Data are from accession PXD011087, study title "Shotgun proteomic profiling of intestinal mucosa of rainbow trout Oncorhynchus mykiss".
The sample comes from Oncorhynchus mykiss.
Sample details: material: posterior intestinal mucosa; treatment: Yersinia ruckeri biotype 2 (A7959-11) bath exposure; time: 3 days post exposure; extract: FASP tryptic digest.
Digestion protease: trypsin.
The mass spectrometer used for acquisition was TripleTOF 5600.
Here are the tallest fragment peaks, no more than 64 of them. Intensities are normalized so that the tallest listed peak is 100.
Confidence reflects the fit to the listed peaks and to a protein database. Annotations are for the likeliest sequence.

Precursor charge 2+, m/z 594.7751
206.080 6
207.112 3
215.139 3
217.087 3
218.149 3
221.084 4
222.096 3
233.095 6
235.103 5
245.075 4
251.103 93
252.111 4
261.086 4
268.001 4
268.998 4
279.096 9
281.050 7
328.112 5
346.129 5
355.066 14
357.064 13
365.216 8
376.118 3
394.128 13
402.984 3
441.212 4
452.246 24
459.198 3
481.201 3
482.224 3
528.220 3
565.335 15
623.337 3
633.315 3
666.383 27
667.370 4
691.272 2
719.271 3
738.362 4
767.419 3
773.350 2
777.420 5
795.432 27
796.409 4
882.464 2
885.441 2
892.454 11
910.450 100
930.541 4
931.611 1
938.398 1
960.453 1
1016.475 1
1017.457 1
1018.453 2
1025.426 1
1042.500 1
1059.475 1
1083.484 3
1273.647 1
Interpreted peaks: {"218.149": "y2 +AK", "365.216": "y3 +F", "452.246": "y4 +S", "565.335": "y5 +I", "666.383": "y6 +T", "795.432": "y7 +E", "910.450": "y8 +D", "279.096": "b2 +DY", "394.128": "b3 +D", "777.420": "y7-H2O", "892.454": "y8-H2O", "261.086": "b2-H2O", "376.118": "b3-H2O", "251.103": "a2", "215.139": "internal-TI", "245.075": "internal-DE"}
Candidate: DYDETISFAK, very strong, 99%
Chemical formula: C53H77N11O20 | Theoretical neutral mass: 1187.5346 Da | Mass error: +0.9 ppm | Share of listed intensity explained: 69% | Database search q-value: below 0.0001 | Observed mass: 1187.536 Da | Stretches of unproven order: D1-Y2, A9-K10